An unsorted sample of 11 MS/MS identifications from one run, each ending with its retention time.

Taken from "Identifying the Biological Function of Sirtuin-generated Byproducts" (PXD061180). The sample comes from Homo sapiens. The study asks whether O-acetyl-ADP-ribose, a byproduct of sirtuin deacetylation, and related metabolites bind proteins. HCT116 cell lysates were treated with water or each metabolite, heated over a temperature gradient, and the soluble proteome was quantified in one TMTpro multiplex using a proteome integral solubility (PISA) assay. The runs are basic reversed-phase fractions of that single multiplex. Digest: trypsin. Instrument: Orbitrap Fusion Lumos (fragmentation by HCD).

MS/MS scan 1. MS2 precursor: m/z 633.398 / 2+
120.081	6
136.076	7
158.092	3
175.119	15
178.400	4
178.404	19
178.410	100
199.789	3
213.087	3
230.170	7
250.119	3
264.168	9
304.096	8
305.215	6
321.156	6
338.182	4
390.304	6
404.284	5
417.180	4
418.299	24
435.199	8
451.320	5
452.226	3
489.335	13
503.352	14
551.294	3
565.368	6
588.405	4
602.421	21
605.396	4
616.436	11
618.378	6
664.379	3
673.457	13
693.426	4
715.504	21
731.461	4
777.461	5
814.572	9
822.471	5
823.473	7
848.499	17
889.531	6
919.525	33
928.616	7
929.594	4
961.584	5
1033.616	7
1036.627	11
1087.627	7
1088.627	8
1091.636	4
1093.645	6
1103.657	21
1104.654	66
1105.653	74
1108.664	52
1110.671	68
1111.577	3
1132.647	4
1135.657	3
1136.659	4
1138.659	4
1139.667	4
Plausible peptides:
- (tmtpro)-LALLVNYR (very strong)
Annotation:
120.081	6	?
136.076	7	Imm-Y
158.092	3	y1-17
175.119	15	y1
178.400	4	?
178.404	19	?
178.410	100	?
199.789	3	?
213.087	3	?
230.170	7	?
250.119	3	?
264.168	9	?
304.096	8	?
305.215	6	whole tag
321.156	6	y2-17
338.182	4	y2
390.304	6	a1
404.284	5	?
417.180	4	?
418.299	24	b1
435.199	8	y3-17
451.320	5	?
452.226	3	y3
489.335	13	b2
503.352	14	?
551.294	3	y4
565.368	6	?
588.405	4	?
602.421	21	b3
605.396	4	?
616.436	11	?
618.378	6	?
664.379	3	y5
673.457	13	?
693.426	4	?
715.504	21	b4
731.461	4	?
777.461	5	y6
814.572	9	b5
822.471	5	?
823.473	7	?
848.499	17	y7
889.531	6	?
919.525	33	?
928.616	7	b6
929.594	4	?
961.584	5	?
1033.616	7	?
1036.627	11	?
1087.627	7	?
1088.627	8	?
1091.636	4	?
1093.645	6	?
1103.657	21	?
1104.654	66	?
1105.653	74	?
1108.664	52	?
1110.671	68	?
1111.577	3	?
1132.647	4	?
1135.657	3	?
1136.659	4	?
1138.659	4	?
1139.667	4	?
Elution time: 68.6 minutes

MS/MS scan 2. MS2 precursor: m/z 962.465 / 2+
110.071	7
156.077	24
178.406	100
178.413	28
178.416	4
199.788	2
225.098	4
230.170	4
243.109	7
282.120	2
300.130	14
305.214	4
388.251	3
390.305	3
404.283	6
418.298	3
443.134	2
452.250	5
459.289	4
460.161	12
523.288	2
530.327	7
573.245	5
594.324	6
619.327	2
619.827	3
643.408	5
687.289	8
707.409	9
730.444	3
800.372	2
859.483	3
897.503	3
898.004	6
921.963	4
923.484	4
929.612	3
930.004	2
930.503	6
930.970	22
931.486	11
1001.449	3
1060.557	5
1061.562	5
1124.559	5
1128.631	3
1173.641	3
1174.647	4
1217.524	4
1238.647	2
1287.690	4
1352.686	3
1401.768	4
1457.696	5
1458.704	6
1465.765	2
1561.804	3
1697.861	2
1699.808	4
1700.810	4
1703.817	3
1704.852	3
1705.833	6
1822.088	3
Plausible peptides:
- (tmtpro)-M(ox)AAISESNINLC(cam)GSH (very strong)
Annotation:
110.071	7	Imm-H
156.077	24	y1
178.406	100	?
178.413	28	?
178.416	4	?
199.788	2	?
225.098	4	y2-18
230.170	4	?
243.109	7	y2
282.120	2	y3-18
300.130	14	y3
305.214	4	whole tag
388.251	3	?
390.305	3	?
404.283	6	?
418.298	3	?
443.134	2	?
452.250	5	b1
459.289	4	b2-64
460.161	12	y4
523.288	2	b2
530.327	7	b3-64
573.245	5	y5
594.324	6	b3
619.327	2	?
619.827	3	?
643.408	5	b4-64
687.289	8	y6
707.409	9	b4
730.444	3	b5-64
800.372	2	y7
859.483	3	b6-64
897.503	3	?
898.004	6	?
921.963	4	?
923.484	4	b6
929.612	3	?
930.004	2	?
930.503	6	?
930.970	22	?
931.486	11	?
1001.449	3	y9
1060.557	5	b8-64
1061.562	5	b8-64 iso1
1124.559	5	b8
1128.631	3	?
1173.641	3	b9-64
1174.647	4	?
1217.524	4	y11
1238.647	2	?
1287.690	4	b10-64
1352.686	3	?
1401.768	4	?
1457.696	5	?
1458.704	6	?
1465.765	2	?
1561.804	3	?
1697.861	2	?
1699.808	4	?
1700.810	4	?
1703.817	3	?
1704.852	3	b14-64
1705.833	6	?
1822.088	3	?
Elution time: 26.7 minutes

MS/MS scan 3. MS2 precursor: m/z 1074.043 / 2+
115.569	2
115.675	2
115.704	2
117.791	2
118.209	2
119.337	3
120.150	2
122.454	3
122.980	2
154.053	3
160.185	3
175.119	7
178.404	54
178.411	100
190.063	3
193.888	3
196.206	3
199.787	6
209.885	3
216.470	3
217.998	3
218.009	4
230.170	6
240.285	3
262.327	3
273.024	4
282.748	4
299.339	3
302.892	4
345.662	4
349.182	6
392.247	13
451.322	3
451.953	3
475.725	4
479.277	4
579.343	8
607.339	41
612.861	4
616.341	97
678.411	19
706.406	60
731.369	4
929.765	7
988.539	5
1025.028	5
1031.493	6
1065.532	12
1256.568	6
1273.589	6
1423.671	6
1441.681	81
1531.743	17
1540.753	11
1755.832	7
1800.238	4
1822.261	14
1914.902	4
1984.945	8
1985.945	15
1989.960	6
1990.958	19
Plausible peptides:
- (tmtpro)-SSQVPANQGWGDGPLSSR (very strong)
Annotation:
115.569	2	?
115.675	2	?
115.704	2	?
117.791	2	?
118.209	2	?
119.337	3	?
120.150	2	?
122.454	3	?
122.980	2	?
154.053	3	?
160.185	3	?
175.119	7	y1
178.404	54	?
178.411	100	?
190.063	3	?
193.888	3	?
196.206	3	?
199.787	6	?
209.885	3	?
216.470	3	?
217.998	3	?
218.009	4	?
230.170	6	?
240.285	3	?
262.327	3	?
273.024	4	?
282.748	4	?
299.339	3	?
302.892	4	?
345.662	4	?
349.182	6	y3
392.247	13	b1
451.322	3	?
451.953	3	?
475.725	4	?
479.277	4	b2
579.343	8	a3
607.339	41	b3
612.861	4	?
616.341	97	y6
678.411	19	a4
706.406	60	b4
731.369	4	y7
929.765	7	?
988.539	5	b7
1025.028	5	?
1031.493	6	y10
1065.532	12	precursor-17^2
1256.568	6	y12-17
1273.589	6	y12
1423.671	6	y14-18
1441.681	81	y14
1531.743	17	b12
1540.753	11	y15
1755.832	7	y17
1800.238	4	?
1822.261	14	?
1914.902	4	?
1984.945	8	?
1985.945	15	?
1989.960	6	?
1990.958	19	?
Elution time: 28.0 minutes

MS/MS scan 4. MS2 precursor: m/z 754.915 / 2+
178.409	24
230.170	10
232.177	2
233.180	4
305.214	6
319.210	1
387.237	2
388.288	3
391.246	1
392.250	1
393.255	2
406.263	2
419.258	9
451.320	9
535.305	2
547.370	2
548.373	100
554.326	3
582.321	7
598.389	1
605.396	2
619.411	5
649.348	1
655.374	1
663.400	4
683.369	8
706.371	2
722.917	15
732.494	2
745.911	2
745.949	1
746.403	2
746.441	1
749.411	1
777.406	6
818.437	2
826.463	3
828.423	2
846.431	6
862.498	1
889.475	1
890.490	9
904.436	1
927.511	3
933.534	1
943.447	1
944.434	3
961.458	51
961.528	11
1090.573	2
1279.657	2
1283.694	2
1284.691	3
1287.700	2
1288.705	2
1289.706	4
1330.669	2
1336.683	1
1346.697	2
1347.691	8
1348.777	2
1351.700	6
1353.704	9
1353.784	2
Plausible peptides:
- (tmtpro)-NYTYDPK(tmtpro) (very strong)
Annotation:
178.409	24	?
230.170	10	?
232.177	2	?
233.180	4	?
305.214	6	whole tag
319.210	1	?
387.237	2	?
388.288	3	?
391.246	1	?
392.250	1	?
393.255	2	?
406.263	2	?
419.258	9	b1
451.320	9	y1
535.305	2	?
547.370	2	?
548.373	100	y2
554.326	3	a2
582.321	7	b2
598.389	1	?
605.396	2	?
619.411	5	?
649.348	1	?
655.374	1	a3
663.400	4	y3
683.369	8	b3
706.371	2	?
722.917	15	?
732.494	2	?
745.911	2	precursor-18^2
745.949	1	?
746.403	2	precursor-17^2
746.441	1	?
749.411	1	?
777.406	6	?
818.437	2	a4
826.463	3	y4
828.423	2	b4-18
846.431	6	b4
862.498	1	?
889.475	1	?
890.490	9	?
904.436	1	?
927.511	3	y5
933.534	1	?
943.447	1	b5-18
944.434	3	b5-17
961.458	51	b5
961.528	11	?
1090.573	2	y6
1279.657	2	?
1283.694	2	?
1284.691	3	?
1287.700	2	?
1288.705	2	?
1289.706	4	?
1330.669	2	?
1336.683	1	?
1346.697	2	?
1347.691	8	?
1348.777	2	?
1351.700	6	?
1353.704	9	?
1353.784	2	?
Elution time: 14.4 minutes

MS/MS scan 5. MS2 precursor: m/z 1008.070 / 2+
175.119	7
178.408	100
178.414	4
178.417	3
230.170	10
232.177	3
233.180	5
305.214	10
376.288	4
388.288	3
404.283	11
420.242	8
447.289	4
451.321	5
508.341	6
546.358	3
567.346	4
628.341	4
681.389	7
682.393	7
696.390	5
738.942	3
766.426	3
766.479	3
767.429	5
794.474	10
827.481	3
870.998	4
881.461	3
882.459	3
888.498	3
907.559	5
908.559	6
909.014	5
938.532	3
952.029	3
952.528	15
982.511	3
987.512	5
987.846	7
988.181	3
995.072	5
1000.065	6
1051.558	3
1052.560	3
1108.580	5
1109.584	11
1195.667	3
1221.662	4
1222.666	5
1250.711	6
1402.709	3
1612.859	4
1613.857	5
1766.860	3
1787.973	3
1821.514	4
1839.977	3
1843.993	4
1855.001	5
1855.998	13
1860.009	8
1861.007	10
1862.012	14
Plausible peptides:
- (tmtpro)-VYNIIGGLDEEGK(tmtpro) (very strong)
Annotation:
175.119	7	?
178.408	100	?
178.414	4	?
178.417	3	?
230.170	10	?
232.177	3	?
233.180	5	?
305.214	10	whole tag
376.288	4	a1
388.288	3	?
404.283	11	b1
420.242	8	?
447.289	4	?
451.321	5	y1
508.341	6	y2
546.358	3	?
567.346	4	b2
628.341	4	?
681.389	7	b3
682.393	7	?
696.390	5	?
738.942	3	?
766.426	3	y4
766.479	3	a4
767.429	5	?
794.474	10	b4
827.481	3	?
870.998	4	?
881.461	3	y5
882.459	3	y5 iso1
888.498	3	?
907.559	5	b5
908.559	6	?
909.014	5	?
938.532	3	?
952.029	3	?
952.528	15	?
982.511	3	?
987.512	5	?
987.846	7	?
988.181	3	?
995.072	5	?
1000.065	6	?
1051.558	3	y7
1052.560	3	y7 iso1
1108.580	5	y8
1109.584	11	?
1195.667	3	?
1221.662	4	y9
1222.666	5	y9 iso1
1250.711	6	?
1402.709	3	?
1612.859	4	?
1613.857	5	?
1766.860	3	?
1787.973	3	?
1821.514	4	?
1839.977	3	?
1843.993	4	?
1855.001	5	?
1855.998	13	?
1860.009	8	?
1861.007	10	?
1862.012	14	?
Elution time: 75.8 minutes

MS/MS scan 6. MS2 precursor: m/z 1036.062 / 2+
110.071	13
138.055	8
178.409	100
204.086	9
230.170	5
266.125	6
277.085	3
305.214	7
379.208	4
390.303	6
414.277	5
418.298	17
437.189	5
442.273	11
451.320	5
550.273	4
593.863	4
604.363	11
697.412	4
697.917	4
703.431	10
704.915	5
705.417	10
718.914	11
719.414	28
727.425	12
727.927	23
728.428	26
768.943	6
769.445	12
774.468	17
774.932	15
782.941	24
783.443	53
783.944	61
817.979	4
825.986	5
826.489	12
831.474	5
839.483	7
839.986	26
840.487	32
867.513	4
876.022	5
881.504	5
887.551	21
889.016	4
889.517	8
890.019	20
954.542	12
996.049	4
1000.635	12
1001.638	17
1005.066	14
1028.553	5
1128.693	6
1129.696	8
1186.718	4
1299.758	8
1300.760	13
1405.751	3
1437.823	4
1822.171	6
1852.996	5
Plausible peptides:
- (tmtpro)-LGEVALLQGNHQIVEM(ox) (very strong)
Annotation:
110.071	13	Imm-H
138.055	8	?
178.409	100	?
204.086	9	?
230.170	5	?
266.125	6	?
277.085	3	y2-18
305.214	7	whole tag
379.208	4	internal-HQI
390.303	6	a1
414.277	5	?
418.298	17	b1
437.189	5	internal-QGNH
442.273	11	?
451.320	5	?
550.273	4	?
593.863	4	?
604.363	11	b3
697.412	4	?
697.917	4	?
703.431	10	b4
704.915	5	?
705.417	10	?
718.914	11	b11^2
719.414	28	?
727.425	12	?
727.927	23	?
728.428	26	?
768.943	6	?
769.445	12	?
774.468	17	b5
774.932	15	?
782.941	24	b12^2
783.443	53	?
783.944	61	?
817.979	4	?
825.986	5	?
826.489	12	?
831.474	5	?
839.483	7	b13^2
839.986	26	?
840.487	32	?
867.513	4	?
876.022	5	?
881.504	5	?
887.551	21	b6
889.016	4	b14^2
889.517	8	?
890.019	20	?
954.542	12	?
996.049	4	?
1000.635	12	b7
1001.638	17	?
1005.066	14	?
1028.553	5	?
1128.693	6	b8
1129.696	8	b8 iso1
1186.718	4	?
1299.758	8	b10
1300.760	13	?
1405.751	3	?
1437.823	4	?
1822.171	6	?
1852.996	5	?
Elution time: 66.6 minutes

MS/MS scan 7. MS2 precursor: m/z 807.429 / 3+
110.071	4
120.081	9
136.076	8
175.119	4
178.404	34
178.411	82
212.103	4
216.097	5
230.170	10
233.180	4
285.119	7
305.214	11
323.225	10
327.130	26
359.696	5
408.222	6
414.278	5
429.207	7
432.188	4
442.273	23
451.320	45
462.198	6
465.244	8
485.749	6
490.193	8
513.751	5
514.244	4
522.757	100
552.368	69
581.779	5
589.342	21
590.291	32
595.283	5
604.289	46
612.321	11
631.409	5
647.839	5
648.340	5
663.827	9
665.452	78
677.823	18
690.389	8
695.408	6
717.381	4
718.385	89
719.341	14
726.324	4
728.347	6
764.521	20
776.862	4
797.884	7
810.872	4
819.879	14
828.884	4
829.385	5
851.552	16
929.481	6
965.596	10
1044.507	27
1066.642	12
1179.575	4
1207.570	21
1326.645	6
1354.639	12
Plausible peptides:
- (tmtpro)-HFEPNDYFTNSVLTK(tmtpro) (very strong)
Annotation:
110.071	4	Imm-H
120.081	9	Imm-F
136.076	8	Imm-Y
175.119	4	?
178.404	34	?
178.411	82	?
212.103	4	internal-PN
216.097	5	internal-TN
230.170	10	?
233.180	4	?
285.119	7	?
305.214	11	whole tag
323.225	10	?
327.130	26	internal-PND
359.696	5	b3^2
408.222	6	b4^2
414.278	5	a1
429.207	7	?
432.188	4	?
442.273	23	b1
451.320	45	y1
462.198	6	?
465.244	8	b5^2
485.749	6	?
490.193	8	internal-PNDY
513.751	5	b6-18^2
514.244	4	b6-17^2
522.757	100	b6^2
552.368	69	y2
581.779	5	?
589.342	21	b2
590.291	32	?
595.283	5	b7-18^2
604.289	46	b7^2
612.321	11	?
631.409	5	?
647.839	5	?
648.340	5	?
663.827	9	?
665.452	78	y3
677.823	18	b8^2
690.389	8	a3
695.408	6	?
717.381	4	?
718.385	89	b3
719.341	14	b9-18^2
726.324	4	?
728.347	6	b9^2
764.521	20	y4
776.862	4	b10-17^2
797.884	7	?
810.872	4	?
819.879	14	b11-18^2
828.884	4	b11^2
829.385	5	b11^2 iso1
851.552	16	y5
929.481	6	b5
965.596	10	y6
1044.507	27	b6
1066.642	12	y7
1179.575	4	a7
1207.570	21	b7
1326.645	6	a8
1354.639	12	b8
Elution time: 59.7 minutes

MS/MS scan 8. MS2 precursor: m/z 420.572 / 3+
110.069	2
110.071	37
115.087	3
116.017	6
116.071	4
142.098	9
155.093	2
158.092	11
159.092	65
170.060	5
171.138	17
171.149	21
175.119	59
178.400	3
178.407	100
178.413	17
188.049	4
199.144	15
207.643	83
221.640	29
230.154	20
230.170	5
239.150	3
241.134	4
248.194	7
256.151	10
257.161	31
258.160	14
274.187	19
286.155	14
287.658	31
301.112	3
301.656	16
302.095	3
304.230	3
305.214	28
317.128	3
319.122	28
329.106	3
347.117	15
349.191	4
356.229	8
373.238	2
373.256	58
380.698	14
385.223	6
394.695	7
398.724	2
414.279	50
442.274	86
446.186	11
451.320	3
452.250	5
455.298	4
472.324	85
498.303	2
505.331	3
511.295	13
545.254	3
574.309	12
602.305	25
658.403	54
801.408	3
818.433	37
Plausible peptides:
- (tmtpro)-HC(cam)WVVVR (very strong)
Annotation:
110.069	2	?
110.071	37	Imm-H
115.087	3	?
116.017	6	?
116.071	4	?
142.098	9	?
155.093	2	?
158.092	11	y1-17
159.092	65	Imm-W
170.060	5	?
171.138	17	?
171.149	21	internal-VV-28
175.119	59	y1
178.400	3	?
178.407	100	?
178.413	17	?
188.049	4	?
199.144	15	internal-VV
207.643	83	?
221.640	29	b1^2
230.154	20	?
230.170	5	?
239.150	3	?
241.134	4	?
248.194	7	?
256.151	10	?
257.161	31	y2-17
258.160	14	internal-WV-28
274.187	19	y2
286.155	14	internal-WV
287.658	31	?
301.112	3	?
301.656	16	b2^2
302.095	3	?
304.230	3	?
305.214	28	whole tag
317.128	3	?
319.122	28	internal-C(cam)W-28
329.106	3	?
347.117	15	internal-C(cam)W
349.191	4	?
356.229	8	y3-17
373.238	2	?
373.256	58	y3
380.698	14	?
385.223	6	internal-WVV
394.695	7	b3^2
398.724	2	?
414.279	50	a1
442.274	86	b1
446.186	11	internal-C(cam)WV
451.320	3	?
452.250	5	?
455.298	4	y4-17
472.324	85	y4
498.303	2	?
505.331	3	?
511.295	13	?
545.254	3	internal-C(cam)WVV
574.309	12	a2
602.305	25	b2
658.403	54	y5
801.408	3	y6-17
818.433	37	y6
Elution time: 14.6 minutes

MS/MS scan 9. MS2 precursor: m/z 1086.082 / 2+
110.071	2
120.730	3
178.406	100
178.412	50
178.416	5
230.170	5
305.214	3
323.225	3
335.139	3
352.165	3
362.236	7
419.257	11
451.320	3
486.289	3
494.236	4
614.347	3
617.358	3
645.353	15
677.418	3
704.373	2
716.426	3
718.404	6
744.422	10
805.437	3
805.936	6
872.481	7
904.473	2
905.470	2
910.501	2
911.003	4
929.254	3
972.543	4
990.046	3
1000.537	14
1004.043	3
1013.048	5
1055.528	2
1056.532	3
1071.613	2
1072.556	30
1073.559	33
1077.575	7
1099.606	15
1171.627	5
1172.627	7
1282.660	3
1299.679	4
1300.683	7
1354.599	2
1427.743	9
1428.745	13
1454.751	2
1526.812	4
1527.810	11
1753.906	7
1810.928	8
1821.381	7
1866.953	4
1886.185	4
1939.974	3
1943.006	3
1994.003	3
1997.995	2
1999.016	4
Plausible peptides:
- (tmtpro)-GGPEVQQVPAGERPLWF (very strong)
Annotation:
110.071	2	?
120.730	3	?
178.406	100	?
178.412	50	?
178.416	5	?
230.170	5	?
305.214	3	whole tag
323.225	3	?
335.139	3	?
352.165	3	y2
362.236	7	b1
419.257	11	b2
451.320	3	?
486.289	3	?
494.236	4	?
614.347	3	?
617.358	3	a4
645.353	15	b4
677.418	3	?
704.373	2	?
716.426	3	a5
718.404	6	y5
744.422	10	b5
805.437	3	b13^2
805.936	6	b13^2 iso1
872.481	7	b6
904.473	2	y7
905.470	2	y16^2
910.501	2	b15^2
911.003	4	b15^2 iso1
929.254	3	?
972.543	4	a7
990.046	3	?
1000.537	14	b7
1004.043	3	?
1013.048	5	?
1055.528	2	y9-17
1056.532	3	?
1071.613	2	a8
1072.556	30	y9
1073.559	33	y9 iso1
1077.575	7	precursor-17^2
1099.606	15	b8
1171.627	5	y10
1172.627	7	y10 iso1
1282.660	3	y11-17
1299.679	4	y11
1300.683	7	?
1354.599	2	?
1427.743	9	y12
1428.745	13	y12 iso1
1454.751	2	?
1526.812	4	y13
1527.810	11	?
1753.906	7	?
1810.928	8	?
1821.381	7	?
1866.953	4	?
1886.185	4	?
1939.974	3	?
1943.006	3	?
1994.003	3	?
1997.995	2	?
1999.016	4	?
Elution time: 69.7 minutes

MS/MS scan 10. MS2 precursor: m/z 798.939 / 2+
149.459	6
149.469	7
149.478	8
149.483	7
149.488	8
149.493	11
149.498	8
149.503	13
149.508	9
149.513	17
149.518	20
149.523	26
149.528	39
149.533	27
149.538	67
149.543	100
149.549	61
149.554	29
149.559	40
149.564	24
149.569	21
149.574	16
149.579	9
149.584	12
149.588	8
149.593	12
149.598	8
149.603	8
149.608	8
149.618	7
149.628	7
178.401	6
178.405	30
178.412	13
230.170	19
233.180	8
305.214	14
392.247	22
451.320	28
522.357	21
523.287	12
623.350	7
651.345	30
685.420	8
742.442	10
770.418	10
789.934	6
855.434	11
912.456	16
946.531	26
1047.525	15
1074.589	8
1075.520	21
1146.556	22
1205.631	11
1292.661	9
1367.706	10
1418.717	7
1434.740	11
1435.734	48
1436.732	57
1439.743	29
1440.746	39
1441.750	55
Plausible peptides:
- (tmtpro)-SMQFGGYAK(tmtpro) (very strong)
Annotation:
149.459	6	?
149.469	7	?
149.478	8	?
149.483	7	?
149.488	8	?
149.493	11	?
149.498	8	?
149.503	13	?
149.508	9	?
149.513	17	?
149.518	20	?
149.523	26	?
149.528	39	?
149.533	27	?
149.538	67	?
149.543	100	?
149.549	61	?
149.554	29	?
149.559	40	?
149.564	24	?
149.569	21	?
149.574	16	?
149.579	9	?
149.584	12	?
149.588	8	?
149.593	12	?
149.598	8	?
149.603	8	?
149.608	8	?
149.618	7	?
149.628	7	?
178.401	6	?
178.405	30	?
178.412	13	?
230.170	19	?
233.180	8	?
305.214	14	whole tag
392.247	22	b1
451.320	28	y1
522.357	21	y2
523.287	12	b2
623.350	7	a3
651.345	30	b3
685.420	8	y3
742.442	10	y4
770.418	10	?
789.934	6	precursor-18^2
855.434	11	b5
912.456	16	b6
946.531	26	y6
1047.525	15	a7
1074.589	8	y7
1075.520	21	b7
1146.556	22	b8
1205.631	11	y8
1292.661	9	?
1367.706	10	?
1418.717	7	?
1434.740	11	?
1435.734	48	?
1436.732	57	?
1439.743	29	?
1440.746	39	?
1441.750	55	?
Elution time: 31.2 minutes

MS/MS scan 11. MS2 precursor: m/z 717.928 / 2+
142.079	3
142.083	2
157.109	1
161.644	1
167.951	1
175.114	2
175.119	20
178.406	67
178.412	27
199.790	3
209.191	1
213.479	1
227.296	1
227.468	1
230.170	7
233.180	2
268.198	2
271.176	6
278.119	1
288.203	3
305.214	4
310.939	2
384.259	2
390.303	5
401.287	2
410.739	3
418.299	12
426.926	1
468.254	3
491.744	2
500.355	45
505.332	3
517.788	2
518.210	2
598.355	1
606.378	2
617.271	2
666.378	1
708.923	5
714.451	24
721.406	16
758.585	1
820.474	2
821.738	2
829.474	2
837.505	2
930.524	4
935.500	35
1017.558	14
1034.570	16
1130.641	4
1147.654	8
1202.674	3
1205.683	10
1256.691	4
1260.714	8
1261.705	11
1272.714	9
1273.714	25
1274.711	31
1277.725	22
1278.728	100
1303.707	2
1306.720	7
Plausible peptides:
- (tmtpro)-LSTDVDVILR (very strong)
Annotation:
142.079	3	?
142.083	2	?
157.109	1	y1-18
161.644	1	?
167.951	1	?
175.114	2	?
175.119	20	y1
178.406	67	?
178.412	27	?
199.790	3	?
209.191	1	?
213.479	1	?
227.296	1	?
227.468	1	?
230.170	7	?
233.180	2	?
268.198	2	?
271.176	6	y2-17
278.119	1	?
288.203	3	y2
305.214	4	whole tag
310.939	2	?
384.259	2	y3-17
390.303	5	a1
401.287	2	y3
410.739	3	?
418.299	12	b1
426.926	1	?
468.254	3	?
491.744	2	?
500.355	45	y4
505.332	3	b2
517.788	2	?
518.210	2	?
598.355	1	y5-17
606.378	2	b3
617.271	2	?
666.378	1	?
708.923	5	precursor-18^2
714.451	24	y6
721.406	16	b4
758.585	1	?
820.474	2	b5
821.738	2	?
829.474	2	y7
837.505	2	?
930.524	4	y8
935.500	35	b6
1017.558	14	y9
1034.570	16	b7
1130.641	4	?
1147.654	8	b8
1202.674	3	?
1205.683	10	?
1256.691	4	?
1260.714	8	?
1261.705	11	?
1272.714	9	?
1273.714	25	?
1274.711	31	?
1277.725	22	?
1278.728	100	?
1303.707	2	?
1306.720	7	?
Elution time: 66.1 minutes